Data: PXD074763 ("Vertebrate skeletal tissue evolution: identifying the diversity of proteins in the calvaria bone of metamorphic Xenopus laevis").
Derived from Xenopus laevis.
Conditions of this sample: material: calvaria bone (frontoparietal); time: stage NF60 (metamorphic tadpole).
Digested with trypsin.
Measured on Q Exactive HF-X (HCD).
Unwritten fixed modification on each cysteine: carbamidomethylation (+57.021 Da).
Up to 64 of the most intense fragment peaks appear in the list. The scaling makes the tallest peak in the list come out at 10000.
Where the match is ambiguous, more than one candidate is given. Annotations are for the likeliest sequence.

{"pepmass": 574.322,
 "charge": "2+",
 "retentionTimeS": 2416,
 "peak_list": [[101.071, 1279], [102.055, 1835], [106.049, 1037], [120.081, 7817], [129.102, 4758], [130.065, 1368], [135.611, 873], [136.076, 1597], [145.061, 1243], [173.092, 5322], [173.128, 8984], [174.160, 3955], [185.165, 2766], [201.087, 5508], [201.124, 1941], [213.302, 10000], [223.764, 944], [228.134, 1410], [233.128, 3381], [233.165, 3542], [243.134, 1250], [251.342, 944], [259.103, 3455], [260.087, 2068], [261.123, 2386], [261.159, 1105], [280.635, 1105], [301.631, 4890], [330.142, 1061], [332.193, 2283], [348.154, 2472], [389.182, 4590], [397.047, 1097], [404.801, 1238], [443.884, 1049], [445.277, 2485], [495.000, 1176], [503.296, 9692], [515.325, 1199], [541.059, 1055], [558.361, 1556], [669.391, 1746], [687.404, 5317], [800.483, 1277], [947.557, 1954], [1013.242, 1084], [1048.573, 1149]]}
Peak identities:
immonium E	102.055
immonium F	120.081
y1-H2O	129.102
a2	173.092
b2	201.087
y2-NH3	201.124
b3-H2O	330.142
y3	332.193
b3	348.154
y4	445.277
y5	558.361
y6-H2O	669.391
y6	687.404
y7	800.483
y8	947.557
Shortlist:
1) AEFIEIINAK	99%
Calculated mass: 1146.6285 Da
Protein's organism: Xenopus laevis
Observed mass: 1146.629 Da
Order not shown by the fragments: A1-E2, N8-K10